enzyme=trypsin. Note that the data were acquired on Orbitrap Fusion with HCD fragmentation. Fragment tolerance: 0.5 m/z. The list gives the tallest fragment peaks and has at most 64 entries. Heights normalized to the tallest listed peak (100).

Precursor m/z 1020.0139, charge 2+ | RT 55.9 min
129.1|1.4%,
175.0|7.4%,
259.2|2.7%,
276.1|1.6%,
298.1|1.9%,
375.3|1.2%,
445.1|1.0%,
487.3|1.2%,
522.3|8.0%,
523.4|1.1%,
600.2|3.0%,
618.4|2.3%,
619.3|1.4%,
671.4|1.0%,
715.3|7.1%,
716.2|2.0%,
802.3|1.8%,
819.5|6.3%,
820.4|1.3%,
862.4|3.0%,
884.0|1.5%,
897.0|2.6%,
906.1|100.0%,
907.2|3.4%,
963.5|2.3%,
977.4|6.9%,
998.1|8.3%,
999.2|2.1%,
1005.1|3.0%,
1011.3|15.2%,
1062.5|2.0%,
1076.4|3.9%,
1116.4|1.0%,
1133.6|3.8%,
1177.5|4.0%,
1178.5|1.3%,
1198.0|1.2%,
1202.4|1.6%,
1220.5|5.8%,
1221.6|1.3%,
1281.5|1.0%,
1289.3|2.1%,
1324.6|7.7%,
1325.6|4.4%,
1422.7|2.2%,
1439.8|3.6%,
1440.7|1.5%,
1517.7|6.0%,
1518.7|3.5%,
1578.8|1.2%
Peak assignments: y1 (175.0), y2 (276.1), y4 (522.3), y7 (819.5), y9 (977.4), y10 (1076.4), y11 (1177.5), y12 (1324.6), y13 (1439.8), y16++ (906.1), b5 (600.2), b6 (715.3), b9 (1062.5), b10 (1133.6), b11 (1220.5), b14 (1517.7), y2-NH3 (259.2), y13-NH3 (1422.7), y16-H2O++ (897.0), b3-H2O (298.1), prec-H2O++ (1011.3), y4 M+1 (523.4), b6 M+1 (716.2), y7 M+1 (820.4), y11 M+1 (1178.5), b11 M+1 (1221.6), y12 M+1 (1325.6), y13 M+1 (1440.7), b14 M+1 (1518.7)
Likeliest peptide: IDSQRDFTVASPAEFVTR
Assignment confidence: secure
Alternatives: none
PTMs: none
Monoisotopic mass: 2038.0120 Da
Error: +0.6 ppm
Taxon: Mus musculus
Stretches of unproven order: I1-D2, S3-R5, P12-E14, F15-V16